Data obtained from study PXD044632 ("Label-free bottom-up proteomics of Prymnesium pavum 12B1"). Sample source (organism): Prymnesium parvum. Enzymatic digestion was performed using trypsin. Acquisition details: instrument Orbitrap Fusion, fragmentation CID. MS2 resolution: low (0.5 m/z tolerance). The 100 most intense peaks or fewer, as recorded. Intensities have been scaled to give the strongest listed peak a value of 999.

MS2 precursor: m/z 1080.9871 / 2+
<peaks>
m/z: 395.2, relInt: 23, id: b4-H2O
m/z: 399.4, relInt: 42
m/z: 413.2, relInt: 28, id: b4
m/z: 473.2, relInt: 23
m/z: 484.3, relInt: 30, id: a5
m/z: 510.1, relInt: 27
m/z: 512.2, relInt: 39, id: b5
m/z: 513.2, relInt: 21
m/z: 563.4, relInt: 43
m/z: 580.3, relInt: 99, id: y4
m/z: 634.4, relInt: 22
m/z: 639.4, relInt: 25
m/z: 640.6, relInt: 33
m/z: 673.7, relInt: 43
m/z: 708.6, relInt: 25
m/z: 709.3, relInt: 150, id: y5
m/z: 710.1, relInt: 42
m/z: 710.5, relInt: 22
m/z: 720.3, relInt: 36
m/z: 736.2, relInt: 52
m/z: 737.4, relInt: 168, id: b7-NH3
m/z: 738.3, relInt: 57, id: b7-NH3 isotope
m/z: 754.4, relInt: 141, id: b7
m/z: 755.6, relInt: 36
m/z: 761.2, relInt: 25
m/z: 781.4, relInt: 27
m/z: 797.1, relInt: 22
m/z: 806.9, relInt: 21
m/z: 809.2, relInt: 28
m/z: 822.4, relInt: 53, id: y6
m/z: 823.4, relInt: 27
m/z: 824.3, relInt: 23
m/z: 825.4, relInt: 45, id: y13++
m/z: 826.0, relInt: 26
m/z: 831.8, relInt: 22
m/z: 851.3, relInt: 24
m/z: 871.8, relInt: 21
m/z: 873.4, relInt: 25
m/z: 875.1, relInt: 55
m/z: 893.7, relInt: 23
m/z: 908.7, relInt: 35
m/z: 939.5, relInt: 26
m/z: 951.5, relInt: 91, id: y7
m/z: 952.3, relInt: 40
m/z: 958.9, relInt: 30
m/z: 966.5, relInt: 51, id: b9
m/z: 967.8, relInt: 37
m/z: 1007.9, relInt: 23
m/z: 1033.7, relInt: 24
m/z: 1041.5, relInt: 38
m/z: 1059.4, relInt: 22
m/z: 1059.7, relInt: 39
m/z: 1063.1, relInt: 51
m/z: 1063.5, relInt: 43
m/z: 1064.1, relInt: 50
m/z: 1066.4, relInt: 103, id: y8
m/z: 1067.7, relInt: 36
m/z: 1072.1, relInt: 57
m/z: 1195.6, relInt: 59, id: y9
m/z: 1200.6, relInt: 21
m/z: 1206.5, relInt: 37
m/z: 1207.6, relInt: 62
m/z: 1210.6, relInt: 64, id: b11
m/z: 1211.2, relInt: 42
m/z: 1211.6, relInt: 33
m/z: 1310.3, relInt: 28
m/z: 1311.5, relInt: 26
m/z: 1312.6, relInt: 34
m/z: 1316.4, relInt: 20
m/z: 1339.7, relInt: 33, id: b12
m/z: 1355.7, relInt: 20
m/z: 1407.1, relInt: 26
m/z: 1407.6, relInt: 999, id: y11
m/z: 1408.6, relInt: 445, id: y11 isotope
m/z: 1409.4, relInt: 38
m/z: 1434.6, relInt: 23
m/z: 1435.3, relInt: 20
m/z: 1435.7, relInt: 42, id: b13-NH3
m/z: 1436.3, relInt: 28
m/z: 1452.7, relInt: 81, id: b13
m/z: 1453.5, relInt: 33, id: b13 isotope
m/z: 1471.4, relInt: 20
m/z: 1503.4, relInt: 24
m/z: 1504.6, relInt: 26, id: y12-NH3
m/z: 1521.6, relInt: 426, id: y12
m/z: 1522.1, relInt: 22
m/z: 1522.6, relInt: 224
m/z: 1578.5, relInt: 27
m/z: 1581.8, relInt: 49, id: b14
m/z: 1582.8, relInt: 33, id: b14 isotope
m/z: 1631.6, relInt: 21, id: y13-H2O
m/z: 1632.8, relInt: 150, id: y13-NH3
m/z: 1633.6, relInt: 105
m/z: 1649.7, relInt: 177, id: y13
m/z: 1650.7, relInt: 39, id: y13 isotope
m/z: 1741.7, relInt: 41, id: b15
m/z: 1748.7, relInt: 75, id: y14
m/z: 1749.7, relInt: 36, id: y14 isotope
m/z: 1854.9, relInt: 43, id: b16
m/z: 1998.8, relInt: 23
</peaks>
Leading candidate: LLGEVQNPDEDEIEC(cam)LC(cam)K, secure
Modified residues: carbamidomethylation on C15 and carbamidomethylation on C17
Molecular formula: C89H145N23O35S2
Calculated monoisotopic mass: 2159.9715 Da
Matched intensity: 63%
Bond coverage: 12 of 17
Taxon: Prymnesium parvum
Order taken from the database: L1-E4, P8-D9, C17-K18